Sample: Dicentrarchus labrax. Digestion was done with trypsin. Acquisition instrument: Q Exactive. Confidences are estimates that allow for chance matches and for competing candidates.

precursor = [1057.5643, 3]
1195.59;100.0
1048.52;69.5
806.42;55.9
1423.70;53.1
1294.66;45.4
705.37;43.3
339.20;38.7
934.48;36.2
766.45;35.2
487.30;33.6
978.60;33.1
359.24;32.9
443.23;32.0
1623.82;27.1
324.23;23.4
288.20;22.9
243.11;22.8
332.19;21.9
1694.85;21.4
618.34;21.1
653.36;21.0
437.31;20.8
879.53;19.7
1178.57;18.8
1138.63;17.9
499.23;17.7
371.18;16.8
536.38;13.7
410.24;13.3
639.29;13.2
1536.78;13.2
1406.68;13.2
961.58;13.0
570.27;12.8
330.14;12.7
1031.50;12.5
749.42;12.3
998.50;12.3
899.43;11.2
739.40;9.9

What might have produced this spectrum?
LSNQPILLVC(+57.02)PLQASLEVFNQTSMQALR (99%)

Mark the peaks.
y2 288.20; y3 359.24; y4 487.30; y5 618.34; y6 705.37; y7 806.42; y8 934.48; y9 1048.52; y10 1195.59; y11 1294.66; y12 1423.70; y13 1536.78; y14 1623.82; y15 1694.85; b4 443.23; b6 653.36; b7 766.45; b8 879.53; b9 978.60; b10 1138.63; y9-NH3 1031.50; y10-NH3 1178.57; y12-NH3 1406.68; b7-NH3 749.42; b9-NH3 961.58; internal-NQ 243.11; internal-PIL 324.23; internal-SNQ 330.14; internal-QPI 339.20; internal-C(+57.02)PL 371.18; internal-PLQA 410.24; internal-PILL 437.31; internal-C(+57.02)PLQ 499.23; internal-PILLV 536.38

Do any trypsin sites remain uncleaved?
No, none.

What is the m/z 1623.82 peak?
The peak at m/z 1623.82 is y14: the last 14 residues (SLEVFNQTSMQALR), charge 1+.

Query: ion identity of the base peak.
The peak at m/z 1195.59 is the ion y10, which here means the last 10 residues (FNQTSMQALR), charge 1+.